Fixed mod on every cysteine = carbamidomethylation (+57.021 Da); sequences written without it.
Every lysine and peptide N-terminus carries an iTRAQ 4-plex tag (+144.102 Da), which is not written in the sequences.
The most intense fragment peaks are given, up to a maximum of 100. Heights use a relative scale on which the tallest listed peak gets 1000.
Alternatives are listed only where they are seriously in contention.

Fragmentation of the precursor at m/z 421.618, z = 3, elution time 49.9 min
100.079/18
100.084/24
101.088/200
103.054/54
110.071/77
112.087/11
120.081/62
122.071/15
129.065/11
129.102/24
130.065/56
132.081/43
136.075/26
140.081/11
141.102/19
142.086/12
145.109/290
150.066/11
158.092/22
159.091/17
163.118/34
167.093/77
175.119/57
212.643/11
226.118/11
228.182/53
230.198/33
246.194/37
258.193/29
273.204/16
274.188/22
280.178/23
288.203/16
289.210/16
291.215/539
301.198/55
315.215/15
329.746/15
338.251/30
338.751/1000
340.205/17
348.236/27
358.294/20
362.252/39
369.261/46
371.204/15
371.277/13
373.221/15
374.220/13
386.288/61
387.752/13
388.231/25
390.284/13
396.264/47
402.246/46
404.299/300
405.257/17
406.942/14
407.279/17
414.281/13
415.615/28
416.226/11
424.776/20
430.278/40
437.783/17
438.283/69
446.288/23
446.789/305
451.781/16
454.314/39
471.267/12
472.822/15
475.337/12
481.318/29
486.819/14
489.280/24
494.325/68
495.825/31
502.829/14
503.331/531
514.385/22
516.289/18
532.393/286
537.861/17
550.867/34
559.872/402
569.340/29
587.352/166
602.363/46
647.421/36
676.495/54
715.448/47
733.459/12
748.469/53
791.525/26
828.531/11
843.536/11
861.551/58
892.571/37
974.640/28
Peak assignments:
| m/z | ion |
|---|---|
| 291.215 | y1 |
| 404.299 | y2 |
| 676.495 | y3 |
| 338.751 | y3²⁺ |
| 791.525 | y4 |
| 396.264 | y4²⁺ |
| 892.571 | y5 |
| 446.789 | y5²⁺ |
| 503.331 | y6²⁺ |
| 258.193 | b1 |
| 371.277 | b2 |
| 587.352 | b4 |
| 430.278 | b5²⁺ |
| 486.819 | b6²⁺ |
| 273.204 | y1-H2O |
| 274.188 | y1-NH3 |
| 386.288 | y2-H2O |
| 387.752 | y4-NH3²⁺ |
| 437.783 | y5-H2O²⁺ |
| 494.325 | y6-H2O²⁺ |
| 454.314 | b3-H2O |
| 569.340 | b4-H2O |
| 230.198 | a1 |
| 415.615 | parent-H2O³⁺ |
| 388.231 | internal DK |
| 471.267 | internal TDK-H2O |
| 489.280 | internal TDK |
| 602.363 | internal LTDK |
| 145.109 | intact tag |
Rank 1: ILTDKLK - 0.98
Elemental formula: C50[13C]9H107N12[15N]3O14; Theoretical neutral mass: 1261.8335 Da; Intensity explained: 58%; Bond coverage: 6 of 6; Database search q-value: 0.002; From protein: Tropomyosin alpha-3 chain (TPM3, P06753); Species: Homo sapiens; Precursor neutral mass: 1261.832 Da; Order not fixed by the main ion series: none

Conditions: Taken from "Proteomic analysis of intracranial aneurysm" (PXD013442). The sample was taken from Homo sapiens. Sample details: material: brain vessel tissue; groups in itraq mix: control and three intracranial aneurysm subgroups (pooled). Digestion: trypsin. Spectra were acquired by HCD fragmentation; the instrument was LTQ Orbitrap.